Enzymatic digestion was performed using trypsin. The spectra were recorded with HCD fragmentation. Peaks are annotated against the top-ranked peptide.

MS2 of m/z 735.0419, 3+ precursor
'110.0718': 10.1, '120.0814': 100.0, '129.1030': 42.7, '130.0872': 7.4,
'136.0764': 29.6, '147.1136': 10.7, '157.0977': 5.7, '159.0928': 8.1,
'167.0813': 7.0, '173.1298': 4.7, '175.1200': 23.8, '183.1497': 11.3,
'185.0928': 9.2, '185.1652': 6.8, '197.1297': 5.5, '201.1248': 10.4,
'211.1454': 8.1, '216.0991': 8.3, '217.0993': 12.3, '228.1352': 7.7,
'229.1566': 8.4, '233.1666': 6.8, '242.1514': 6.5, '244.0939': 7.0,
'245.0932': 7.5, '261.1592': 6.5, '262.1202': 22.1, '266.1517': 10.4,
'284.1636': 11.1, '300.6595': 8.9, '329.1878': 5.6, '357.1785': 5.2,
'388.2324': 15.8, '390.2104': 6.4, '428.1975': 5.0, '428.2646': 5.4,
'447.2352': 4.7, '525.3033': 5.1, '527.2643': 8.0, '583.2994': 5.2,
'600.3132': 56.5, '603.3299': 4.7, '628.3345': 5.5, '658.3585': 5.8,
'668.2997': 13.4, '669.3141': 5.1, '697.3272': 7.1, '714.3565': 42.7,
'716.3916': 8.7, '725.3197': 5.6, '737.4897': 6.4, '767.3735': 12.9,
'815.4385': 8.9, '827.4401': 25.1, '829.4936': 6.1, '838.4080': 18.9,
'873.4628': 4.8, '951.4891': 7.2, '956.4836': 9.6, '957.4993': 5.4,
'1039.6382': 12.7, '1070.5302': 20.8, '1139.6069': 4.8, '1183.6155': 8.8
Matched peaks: 120.08 immonium F, 157.10 int PS-CO, 167.08 int PS-H2O, 175.12 y(1)+, 185.09 int PS, 216.10 int QS, 228.14 int LN, 233.17 int FL-CO, 242.15 int IQ, 244.09 int NE, 245.09 b(2)-NH3+, 261.16 int FL, 262.12 b(2)+, 266.15 int PSV-H2O, 284.16 int PSV, 300.66 y(5)++, 357.18 int LNE, 388.23 y(3)+, 428.20 b(4)-H2O+, 525.30 int PSVIQ, 527.26 b(5)-H2O+, 583.30 y(10)-H2O++, 600.31 y(5)+, 658.36 b(6)+, 697.33 y(6)-NH3+, 714.36 y(6)+, 827.44 y(7)+, 956.48 y(8)+, 1070.53 y(9)+, 1183.62 y(10)+
Ranking:
* FNPSVIQSFLNELNPDNVR (99%)
Chemical formula: C98H151N27O31
Calculated monoisotopic mass: 2202.1069 Da
Precursor mass error: -1.4 ppm
Matched intensity: 59%
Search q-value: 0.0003
Observed mass: 2202.104 Da